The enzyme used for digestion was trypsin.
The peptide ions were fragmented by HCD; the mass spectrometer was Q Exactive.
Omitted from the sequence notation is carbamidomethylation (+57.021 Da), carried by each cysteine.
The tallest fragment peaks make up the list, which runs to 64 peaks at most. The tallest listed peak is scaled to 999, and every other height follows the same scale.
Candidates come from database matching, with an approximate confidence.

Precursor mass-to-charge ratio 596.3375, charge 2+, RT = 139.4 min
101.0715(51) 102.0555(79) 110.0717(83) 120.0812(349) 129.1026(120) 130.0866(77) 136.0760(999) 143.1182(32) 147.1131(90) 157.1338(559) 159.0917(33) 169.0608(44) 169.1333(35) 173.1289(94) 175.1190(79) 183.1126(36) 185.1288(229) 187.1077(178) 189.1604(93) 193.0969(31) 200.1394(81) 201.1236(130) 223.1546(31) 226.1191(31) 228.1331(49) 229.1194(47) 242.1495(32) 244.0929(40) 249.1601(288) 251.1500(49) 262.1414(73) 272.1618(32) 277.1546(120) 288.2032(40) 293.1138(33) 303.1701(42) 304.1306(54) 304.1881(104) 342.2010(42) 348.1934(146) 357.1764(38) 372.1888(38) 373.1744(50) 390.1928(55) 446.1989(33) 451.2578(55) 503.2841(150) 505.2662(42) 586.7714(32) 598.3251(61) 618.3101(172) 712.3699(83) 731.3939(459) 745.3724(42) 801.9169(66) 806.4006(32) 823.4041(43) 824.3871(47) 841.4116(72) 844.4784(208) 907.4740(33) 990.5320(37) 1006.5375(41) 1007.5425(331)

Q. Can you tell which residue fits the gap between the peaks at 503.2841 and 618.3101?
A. They sit 115.0260 apart, and that matches aspartate (D) (residue mass 115.0269).

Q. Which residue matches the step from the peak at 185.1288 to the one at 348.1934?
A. The match is tyrosine (Y): gap 163.0646, residue mass 163.0633.

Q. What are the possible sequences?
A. AIYILDLQDK
How sure: firm
Other possibilities: none close

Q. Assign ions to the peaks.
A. 101.0715 is immonium Q | 129.1026 is y1-H2O | 130.0866 is y1-NH3 | 136.0760 is immonium Y | 147.1131 is y1 | 157.1338 is a2 | 185.1288 is b2 | 201.1236 is internal LD-CO | 229.1194 is internal LD | 242.1495 is internal LQ | 244.0929 is internal QD | 249.1601 is internal IY-CO | 262.1414 is y2 | 277.1546 is internal IY | 342.2010 is internal ILD | 348.1934 is b3 | 357.1764 is internal DLQ | 372.1888 is y3-H2O | 373.1744 is y3-NH3 | 503.2841 is y4 | 505.2662 is internal YILD | 618.3101 is y5 | 731.3939 is y6 | 844.4784 is y7 | 1007.5425 is y8

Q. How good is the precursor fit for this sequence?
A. The m/z calculates to 596.3346, so the error is +4.8 ppm.

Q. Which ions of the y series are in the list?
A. y1, y2, y4, y5, y6, y7 and y8.

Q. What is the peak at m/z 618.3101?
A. Assignment for m/z 618.3101: y5, i.e. the last 5 residues (DLQDK), charge 1+.